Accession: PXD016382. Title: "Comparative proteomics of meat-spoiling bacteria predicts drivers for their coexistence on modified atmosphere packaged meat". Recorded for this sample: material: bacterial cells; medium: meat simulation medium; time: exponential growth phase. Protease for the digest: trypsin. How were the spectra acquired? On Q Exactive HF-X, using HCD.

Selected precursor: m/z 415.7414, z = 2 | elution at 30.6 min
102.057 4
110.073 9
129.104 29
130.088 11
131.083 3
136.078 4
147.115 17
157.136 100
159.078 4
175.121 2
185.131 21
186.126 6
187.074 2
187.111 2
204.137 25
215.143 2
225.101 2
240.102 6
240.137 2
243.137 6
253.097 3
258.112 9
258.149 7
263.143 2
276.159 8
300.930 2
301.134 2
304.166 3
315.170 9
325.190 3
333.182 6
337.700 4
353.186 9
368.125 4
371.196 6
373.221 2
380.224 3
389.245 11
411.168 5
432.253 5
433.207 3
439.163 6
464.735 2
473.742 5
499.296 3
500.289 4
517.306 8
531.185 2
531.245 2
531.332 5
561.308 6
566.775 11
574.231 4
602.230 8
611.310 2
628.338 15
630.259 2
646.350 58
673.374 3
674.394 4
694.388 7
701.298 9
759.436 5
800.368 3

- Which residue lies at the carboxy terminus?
  Residue: lysine (K).

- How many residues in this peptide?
  Length: 7 residues.

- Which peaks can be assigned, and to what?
  157.14 [a(2)], 646.35 [y(5)], 129.10 [y(1)-H2O], 185.13 [b(2)], 147.12 [y(1)], 628.34 [y(5)-H2O], 130.09 [y(1)-NH3], 389.25 [y(3)], 353.19 [internal-IEQ-H2O], 258.11 [internal-EQ], 276.16 [y(2)], 517.31 [y(4)], 258.15 [y(2)-H2O], 371.20 [internal-IEQ], 240.10 [internal-EQ-H2O], 243.14 [internal-IE], 759.44 [y(6)], 102.06 [Imm-E], 380.22 [y(6)^2], 499.30 [y(4)-H2O], 215.14 [internal-IE-CO]

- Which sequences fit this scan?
  AIEQLEK
Posterior probability: 0.99
Alternatives: none found

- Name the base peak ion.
  Identity of m/z 157.136: a(2) - the first 2 residues (AI), charge 1+, minus CO.

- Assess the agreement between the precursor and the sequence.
  We calculate m/z 415.7345, so the error is +16.5 ppm.

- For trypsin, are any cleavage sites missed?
  Missed cleavages: none.